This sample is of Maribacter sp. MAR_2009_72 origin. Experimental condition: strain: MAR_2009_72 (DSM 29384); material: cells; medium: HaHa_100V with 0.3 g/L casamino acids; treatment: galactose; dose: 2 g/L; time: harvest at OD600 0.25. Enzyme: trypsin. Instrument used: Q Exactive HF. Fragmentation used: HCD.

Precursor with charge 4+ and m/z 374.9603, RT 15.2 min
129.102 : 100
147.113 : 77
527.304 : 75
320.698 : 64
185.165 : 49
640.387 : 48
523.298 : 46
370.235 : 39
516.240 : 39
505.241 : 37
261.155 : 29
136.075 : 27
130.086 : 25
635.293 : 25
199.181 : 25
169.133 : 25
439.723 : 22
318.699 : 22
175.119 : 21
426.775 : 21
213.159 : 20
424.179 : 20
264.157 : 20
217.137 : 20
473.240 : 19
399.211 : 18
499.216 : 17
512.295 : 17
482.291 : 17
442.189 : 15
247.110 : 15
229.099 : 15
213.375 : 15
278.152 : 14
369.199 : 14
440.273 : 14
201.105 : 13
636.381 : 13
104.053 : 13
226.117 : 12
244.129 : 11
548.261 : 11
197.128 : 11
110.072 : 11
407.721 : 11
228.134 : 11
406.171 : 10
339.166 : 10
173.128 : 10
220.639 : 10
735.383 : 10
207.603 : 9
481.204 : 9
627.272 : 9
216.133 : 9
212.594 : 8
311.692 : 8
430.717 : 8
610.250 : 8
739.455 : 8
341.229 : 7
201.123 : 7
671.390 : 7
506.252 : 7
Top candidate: EDKSGQLVLSHRK, very strong
Modifications: none | Calculated monoisotopic mass: 1495.8107 Da | Share of listed intensity explained: 43% | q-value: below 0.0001 | Residues the ladder does not order: E1-Q6, H11-R12
Fragment assignments: y1-18 129.102 | y1 147.113 | y4 527.304 | y5^2 320.698 | y5 640.387 | y6^2 370.235 | y1-17 130.086 | y7^2 426.775 | y4^2 264.157 | b5-18 499.216 | y8-17^2 482.291 | b4-18 442.189 | y3 440.273 | imm(H) 110.072 | y3^2 220.639 | b6-18 627.272 | y5-18^2 311.692 | y6 739.455